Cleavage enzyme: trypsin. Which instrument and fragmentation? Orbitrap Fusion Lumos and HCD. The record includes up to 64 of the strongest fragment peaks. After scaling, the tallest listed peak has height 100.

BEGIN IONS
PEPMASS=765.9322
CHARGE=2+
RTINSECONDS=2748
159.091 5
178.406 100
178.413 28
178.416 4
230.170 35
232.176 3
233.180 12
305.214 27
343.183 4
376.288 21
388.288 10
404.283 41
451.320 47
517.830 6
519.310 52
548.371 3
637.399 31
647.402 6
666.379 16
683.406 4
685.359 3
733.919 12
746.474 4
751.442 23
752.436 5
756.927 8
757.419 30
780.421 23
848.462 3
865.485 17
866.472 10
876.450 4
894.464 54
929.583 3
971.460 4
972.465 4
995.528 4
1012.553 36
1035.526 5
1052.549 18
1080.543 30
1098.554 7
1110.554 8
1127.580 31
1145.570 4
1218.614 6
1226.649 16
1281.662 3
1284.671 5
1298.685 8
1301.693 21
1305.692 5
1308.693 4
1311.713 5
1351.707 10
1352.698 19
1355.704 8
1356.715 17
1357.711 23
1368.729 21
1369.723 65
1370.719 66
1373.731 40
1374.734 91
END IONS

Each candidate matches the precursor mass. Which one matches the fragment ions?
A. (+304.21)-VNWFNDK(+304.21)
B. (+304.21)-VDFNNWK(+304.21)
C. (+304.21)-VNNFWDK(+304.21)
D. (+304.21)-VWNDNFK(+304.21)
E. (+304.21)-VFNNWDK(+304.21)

(B)
For the b and y ions, the match counts are 4 for A, 12 for B, 5 for C, 4 for D and 6 for E.

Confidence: 99%
Matched peaks: 451.320 -> y(1) +K(+304.21); 637.399 -> y(2) +W; 751.442 -> y(3) +N; 865.485 -> y(4) +N; 1012.553 -> y(5) +F; 1127.580 -> y(6) +D; 404.283 -> b(1) +(+304.21)-V; 519.310 -> b(2) +D; 666.379 -> b(3) +F; 780.421 -> b(4) +N; 894.464 -> b(5) +N; 1080.543 -> b(6) +W; 848.462 -> y(4)-NH3; 995.528 -> y(5)-NH3; 1110.554 -> y(6)-NH3; 876.450 -> b(5)-H2O; 376.288 -> a(1); 866.472 -> a(5); 1052.549 -> a(6); 756.927 -> precursor-H2O 2+; 757.419 -> precursor-NH3 2+; 159.091 -> W immonium; 305.214 -> intact tag